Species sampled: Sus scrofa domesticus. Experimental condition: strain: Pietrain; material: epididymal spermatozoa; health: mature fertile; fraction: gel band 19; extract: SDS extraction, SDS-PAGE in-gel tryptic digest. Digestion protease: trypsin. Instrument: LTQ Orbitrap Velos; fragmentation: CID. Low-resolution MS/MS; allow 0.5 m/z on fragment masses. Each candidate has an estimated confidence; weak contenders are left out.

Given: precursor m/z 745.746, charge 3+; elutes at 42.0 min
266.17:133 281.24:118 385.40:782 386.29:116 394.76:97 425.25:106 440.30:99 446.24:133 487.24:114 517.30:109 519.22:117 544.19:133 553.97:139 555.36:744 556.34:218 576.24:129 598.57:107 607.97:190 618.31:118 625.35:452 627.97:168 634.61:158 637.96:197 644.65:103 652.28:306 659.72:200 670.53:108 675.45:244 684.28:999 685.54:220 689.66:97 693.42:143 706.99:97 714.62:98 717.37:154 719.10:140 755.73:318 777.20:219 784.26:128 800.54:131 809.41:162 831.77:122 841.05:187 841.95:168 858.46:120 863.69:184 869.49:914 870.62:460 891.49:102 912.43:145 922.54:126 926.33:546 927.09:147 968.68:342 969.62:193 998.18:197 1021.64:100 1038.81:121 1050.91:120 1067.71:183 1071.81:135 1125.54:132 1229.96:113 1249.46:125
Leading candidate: IQSHKGVIGTM(ox)VVNAEGIPIR
Match confidence: probable
Modifications: oxidation on M11; Chemical formula: C97H167N29O29S; Calculated monoisotopic mass: 2234.2205 Da; Backbone bonds with an ion: 8 of 20; Protein match: Dynein light chain roadblock-type 2 (DYNLRB2, A0A8D0JX90); Protein's organism: Sus scrofa; Precursor neutral mass: 2234.216 Da; Stretches of unproven order: I1-I8, G9-T10, A15-E16, G17-I18, P19-R21
Annotation:
266.17 133 none
281.24 118 none
385.40 782 y3
386.29 116 y3 M+1
394.76 97 none
425.25 106 none
440.30 99 none
446.24 133 none
487.24 114 none
517.30 109 none
519.22 117 none
544.19 133 none
553.97 139 none
555.36 744 y5
556.34 218 y5 M+1
576.24 129 none
598.57 107 none
607.97 190 y11^2+
618.31 118 none
625.35 452 b12-18^2+
627.97 168 none
634.61 158 b12^2+
637.96 197 none
644.65 103 none
652.28 306 none
659.72 200 none
670.53 108 none
675.45 244 none
684.28 999 b13^2+ or y6
685.54 220 none
689.66 97 none
693.42 143 none
706.99 97 none
714.62 98 none
717.37 154 none
719.10 140 none
755.73 318 y7
777.20 219 none
784.26 128 none
800.54 131 none
809.41 162 none
831.77 122 none
841.05 187 b16^2+
841.95 168 none
858.46 120 none
863.69 184 b8
869.49 914 y8
870.62 460 y8 M+1
891.49 102 none
912.43 145 none
922.54 126 none
926.33 546 b18^2+
927.09 147 none
968.68 342 y9
969.62 193 y9 M+1
998.18 197 none
1021.64 100 b10
1038.81 121 none
1050.91 120 none
1067.71 183 y10
1071.81 135 none
1125.54 132 none
1229.96 113 none
1249.46 125 none